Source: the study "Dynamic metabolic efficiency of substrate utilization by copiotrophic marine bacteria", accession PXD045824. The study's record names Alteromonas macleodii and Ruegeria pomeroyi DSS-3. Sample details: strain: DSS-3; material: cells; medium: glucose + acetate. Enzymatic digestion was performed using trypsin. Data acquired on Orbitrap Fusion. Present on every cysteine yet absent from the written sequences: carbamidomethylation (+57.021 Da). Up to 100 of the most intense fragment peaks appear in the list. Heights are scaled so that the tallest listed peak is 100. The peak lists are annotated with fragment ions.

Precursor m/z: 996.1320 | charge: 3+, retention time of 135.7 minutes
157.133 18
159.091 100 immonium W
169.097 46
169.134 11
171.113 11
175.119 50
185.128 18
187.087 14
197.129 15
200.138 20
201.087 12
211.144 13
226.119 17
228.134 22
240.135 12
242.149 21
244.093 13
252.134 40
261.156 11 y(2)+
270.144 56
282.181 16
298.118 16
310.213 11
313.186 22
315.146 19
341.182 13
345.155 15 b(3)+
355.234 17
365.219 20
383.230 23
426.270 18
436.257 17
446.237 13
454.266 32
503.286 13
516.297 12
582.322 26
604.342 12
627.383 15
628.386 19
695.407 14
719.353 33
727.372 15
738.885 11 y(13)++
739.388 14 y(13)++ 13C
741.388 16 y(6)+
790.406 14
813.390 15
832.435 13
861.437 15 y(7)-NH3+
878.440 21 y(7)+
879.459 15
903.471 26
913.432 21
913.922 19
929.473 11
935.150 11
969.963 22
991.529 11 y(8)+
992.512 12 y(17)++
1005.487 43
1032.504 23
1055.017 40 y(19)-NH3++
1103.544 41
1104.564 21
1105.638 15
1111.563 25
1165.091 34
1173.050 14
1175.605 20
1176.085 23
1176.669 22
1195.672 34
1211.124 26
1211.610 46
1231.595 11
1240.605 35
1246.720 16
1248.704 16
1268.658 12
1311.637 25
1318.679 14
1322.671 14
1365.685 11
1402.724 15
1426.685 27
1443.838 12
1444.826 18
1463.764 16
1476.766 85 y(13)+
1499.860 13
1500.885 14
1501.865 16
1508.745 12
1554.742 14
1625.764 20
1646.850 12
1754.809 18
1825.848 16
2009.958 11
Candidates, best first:
1. SAWQTDDGAATFCVPMASVIHGFIYNK (0.90)
Molecular formula: C134H196N34O40S2
Monoisotopic mass: 2985.3789 Da
Explained intensity: 17%
Bonds covered: 7 of 26
Order taken from the database: S1-W3, Q4-A10, T11-V14, P15-V19, G22-Y25, N26-K27
Probable second peptide in the scan: IAPATLAQLVALAEAQDAHAEALCLGVDR (3+), giving y(1)+ 175.12, b(2)+ 185.13, b(3)+ 282.18, y(4)+ 446.24, b(5)+ 454.27, y(6)+ 719.35, y(7)+ 832.44, y(8)+ 903.47, y(10)+ 1103.54, y(11)+ 1240.61, y(12)+ 1311.64, y(15)+ 1625.76, y(16)+ 1754.81, y(17)+ 1825.85, y(19)+ 2009.96